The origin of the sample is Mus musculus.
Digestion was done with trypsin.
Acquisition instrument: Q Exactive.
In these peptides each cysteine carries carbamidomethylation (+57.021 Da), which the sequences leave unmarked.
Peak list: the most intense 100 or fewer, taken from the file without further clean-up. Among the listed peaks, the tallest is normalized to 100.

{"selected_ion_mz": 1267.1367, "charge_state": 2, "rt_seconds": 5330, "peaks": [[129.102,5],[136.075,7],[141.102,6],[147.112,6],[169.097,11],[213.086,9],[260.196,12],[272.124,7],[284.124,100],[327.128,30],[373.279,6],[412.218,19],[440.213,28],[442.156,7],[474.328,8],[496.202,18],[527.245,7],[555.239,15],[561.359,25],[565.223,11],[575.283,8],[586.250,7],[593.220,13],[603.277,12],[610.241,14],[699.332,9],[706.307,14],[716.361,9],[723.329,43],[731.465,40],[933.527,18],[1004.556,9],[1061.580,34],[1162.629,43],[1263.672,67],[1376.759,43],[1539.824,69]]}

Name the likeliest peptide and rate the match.
DGVPADPDNIYLTTGASDGISTILK
Certainty: very high, 99%

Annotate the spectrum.
129.102	y1-H2O
136.075	imm Y
141.102	int. PA-CO
147.112	y1
169.097	int. PA
213.086	int. DP
260.196	y2
272.124	b3
284.124	int. PAD
327.128	int. PDN
373.279	y3
412.218	a5
440.213	b5
442.156	int. DPDN
474.328	y4
496.202	int. PADPD
527.245	a6
555.239	b6
561.359	y5
603.277	int. PDNIY
610.241	int. PADPDN
716.361	int. PDNIYL
731.465	y7
933.527	y9
1004.556	y10
1061.580	y11
1162.629	y12
1263.672	y13
1376.759	y14
1539.824	y15

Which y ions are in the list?
y1, y2, y3, y4, y5, y7, y9, y10, y11, y12, y13, y14 and y15.

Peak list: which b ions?
b3, b5 and b6.

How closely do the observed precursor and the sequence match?
The theoretical m/z is 1267.1370, which gives an error of -0.3 ppm.

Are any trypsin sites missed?
No missed sites.